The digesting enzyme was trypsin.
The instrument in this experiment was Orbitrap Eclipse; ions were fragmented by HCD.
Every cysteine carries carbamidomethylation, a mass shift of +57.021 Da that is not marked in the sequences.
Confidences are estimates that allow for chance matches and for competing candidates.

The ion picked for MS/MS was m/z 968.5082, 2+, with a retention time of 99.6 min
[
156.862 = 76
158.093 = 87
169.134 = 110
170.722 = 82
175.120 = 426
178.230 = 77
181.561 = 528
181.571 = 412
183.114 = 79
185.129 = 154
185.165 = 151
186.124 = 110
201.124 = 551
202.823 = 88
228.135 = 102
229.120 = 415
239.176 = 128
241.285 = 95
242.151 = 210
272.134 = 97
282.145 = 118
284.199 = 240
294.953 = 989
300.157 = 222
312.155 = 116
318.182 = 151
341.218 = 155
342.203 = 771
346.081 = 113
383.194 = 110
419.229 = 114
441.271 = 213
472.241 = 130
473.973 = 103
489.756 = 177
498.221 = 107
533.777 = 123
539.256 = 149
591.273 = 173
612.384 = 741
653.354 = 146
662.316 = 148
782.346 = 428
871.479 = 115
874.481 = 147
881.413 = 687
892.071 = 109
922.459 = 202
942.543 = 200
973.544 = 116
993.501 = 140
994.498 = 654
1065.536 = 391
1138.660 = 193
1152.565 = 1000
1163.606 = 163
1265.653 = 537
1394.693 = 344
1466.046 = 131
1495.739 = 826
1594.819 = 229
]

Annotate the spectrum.
175.120: y1 | 539.256: y4 | 782.346: y6 | 881.413: y7 | 994.498: y8 | 1065.536: y9 | 1152.565: y10 | 1265.653: y11 | 1394.693: y12 | 1495.739: y13 | 1594.819: y14 | 229.120: b2 | 342.203: b3 | 441.271: b4 | 871.479: b8 | 158.093: y1-NH3 | 272.134: y2-NH3 | 653.354: b6-H2O | 201.124: a2 | 185.129: internal-AL | 284.199: internal-ALV

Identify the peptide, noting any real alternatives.
DLLVTELSALVNESYNR
Est. probability: 99%
Lower-ranked matches: none

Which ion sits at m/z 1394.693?
mz=1394.693; ion=y12; description=the last 12 residues (ELSALVNESYNR), charge 1+

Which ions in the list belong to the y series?
y1, y4, y6, y7, y8, y9, y10, y11, y12, y13 and y14.

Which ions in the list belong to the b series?
b2, b3, b4 and b8.